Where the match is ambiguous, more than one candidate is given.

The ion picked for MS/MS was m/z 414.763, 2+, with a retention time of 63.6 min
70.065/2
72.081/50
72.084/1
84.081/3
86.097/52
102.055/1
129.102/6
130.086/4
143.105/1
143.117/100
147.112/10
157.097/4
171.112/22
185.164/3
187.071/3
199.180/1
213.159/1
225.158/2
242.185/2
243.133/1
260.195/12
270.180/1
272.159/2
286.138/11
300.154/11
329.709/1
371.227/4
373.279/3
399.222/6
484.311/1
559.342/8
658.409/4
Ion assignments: [(147.11, "y1"), (260.20, "y2"), (373.28, "y3"), (559.34, "y5"), (658.41, "y6"), (329.71, "y6 2+"), (171.11, "b2"), (270.18, "b3"), (129.10, "y1-H2O"), (130.09, "y1-NH3"), (484.31, "y4-H2O"), (143.12, "a2"), (242.19, "a3"), (157.10, "int. VG"), (185.16, "int. LV-CO"), (187.07, "int. GE"), (213.16, "int. LV"), (243.13, "int. EI"), (286.14, "int. VGE"), (300.15, "int. GEI"), (399.22, "int. LVGE"), (72.08, "V immonium"), (84.08, "K-NH3 immonium"), (86.10, "L/I immonium"), (102.06, "E immonium")]
Shortlist:
  GLVGEIIK (confidence 99%)
PTMs: none; Matched intensity: 96%; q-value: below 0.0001

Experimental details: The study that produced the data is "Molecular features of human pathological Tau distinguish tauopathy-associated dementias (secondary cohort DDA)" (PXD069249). Taxonomy: Homo sapiens. Recorded for this sample: material: brain tissue, Brodmann area 39; extract: sarkosyl-insoluble fraction; clinical group: progressive supranuclear palsy. The protease used was trypsin. Spectra were acquired by HCD fragmentation; the instrument was Q Exactive HF.